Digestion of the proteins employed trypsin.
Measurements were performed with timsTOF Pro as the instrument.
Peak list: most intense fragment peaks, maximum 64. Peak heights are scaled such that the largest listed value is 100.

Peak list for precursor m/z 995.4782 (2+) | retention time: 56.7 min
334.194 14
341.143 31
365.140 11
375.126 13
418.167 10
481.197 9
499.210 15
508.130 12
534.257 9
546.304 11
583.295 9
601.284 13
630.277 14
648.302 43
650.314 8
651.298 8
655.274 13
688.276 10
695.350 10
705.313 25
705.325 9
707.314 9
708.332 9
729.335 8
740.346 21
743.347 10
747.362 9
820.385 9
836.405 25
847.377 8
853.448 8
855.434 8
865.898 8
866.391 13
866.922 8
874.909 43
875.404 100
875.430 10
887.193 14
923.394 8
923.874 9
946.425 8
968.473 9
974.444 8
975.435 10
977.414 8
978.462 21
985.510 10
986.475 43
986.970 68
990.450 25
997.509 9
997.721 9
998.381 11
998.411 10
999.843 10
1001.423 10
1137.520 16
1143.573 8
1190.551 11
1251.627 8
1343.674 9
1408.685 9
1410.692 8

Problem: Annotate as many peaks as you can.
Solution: 534.257 y(4); 648.302 y(5) +N; 747.362 y(6) +V; 875.430 y(7) +Q; 990.450 y(8) +D; 1137.520 y(9) +F; 1408.685 y(12) +SAL; 874.909 y(15) 2+ +PNE; 740.346 b(7); 853.448 b(8) +L; 865.898 y(15)-H2O 2+; 866.391 y(15)-NH3 2+; 651.298 b(6)-H2O; 836.405 b(8)-NH3; 986.475 prec-H2O 2+; 986.970 prec-NH3 2+; 341.143 internal PNE; 499.210 internal PNESA

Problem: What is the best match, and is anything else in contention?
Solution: QLPNESALFDQVNSNWK
Match probability: 0.99
Could also be: none

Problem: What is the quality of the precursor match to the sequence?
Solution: By calculation the m/z is 995.4869, which means an error of -8.7 ppm.

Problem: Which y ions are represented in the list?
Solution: y4, y5, y6, y7, y8, y9, y12 and y15.

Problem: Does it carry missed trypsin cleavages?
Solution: Zero missed sites.

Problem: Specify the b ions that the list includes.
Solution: b7 and b8.